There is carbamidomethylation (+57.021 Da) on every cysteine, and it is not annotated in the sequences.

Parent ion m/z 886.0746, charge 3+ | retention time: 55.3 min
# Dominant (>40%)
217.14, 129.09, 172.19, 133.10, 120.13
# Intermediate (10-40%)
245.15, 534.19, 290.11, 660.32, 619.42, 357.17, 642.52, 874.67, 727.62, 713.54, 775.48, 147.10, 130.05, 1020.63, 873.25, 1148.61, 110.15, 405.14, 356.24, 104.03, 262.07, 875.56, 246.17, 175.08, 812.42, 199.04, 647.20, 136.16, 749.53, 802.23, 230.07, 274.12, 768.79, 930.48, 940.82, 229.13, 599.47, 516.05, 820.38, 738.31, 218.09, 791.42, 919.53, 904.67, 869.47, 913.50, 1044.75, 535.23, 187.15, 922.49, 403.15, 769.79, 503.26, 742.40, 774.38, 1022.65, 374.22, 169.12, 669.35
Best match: MLCEEDLQTLCDKTQMSAQQVK
Estimated confidence: 99%
Close rivals: none in contention
Modified residues: only the fixed ones
Chemical formula: C107H182N30O40S4
Bonds covered: 12 of 21
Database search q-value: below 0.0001
Protein: Zinc fingers and homeoboxes protein 3 (Zhx3, Q8C0Q2)
Position in protein: 854-875
Interpreted peaks: 104.03 -> immonium M, 129.09 -> y1-H2O, 147.10 -> y1, 217.14 -> a2, 229.13 -> y2-NH3, 245.15 -> b2, 246.17 -> y2, 356.24 -> y3-H2O, 357.17 -> y3-NH3, 374.22 -> y3, 405.14 -> b3, 534.19 -> b4, 535.23 -> b4 iso1, 660.32 -> y6, 768.79 -> y13²⁺, 774.38 -> y7-NH3, 791.42 -> y7, 869.47 -> b14²⁺, 919.53 -> y8, 1020.63 -> y9, 1148.61 -> y10

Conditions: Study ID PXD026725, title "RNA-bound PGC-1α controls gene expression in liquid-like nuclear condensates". The sample is from Mus musculus. The enzyme used for digestion was trypsin. The fragment scans are low resolution (about ±0.5 m/z).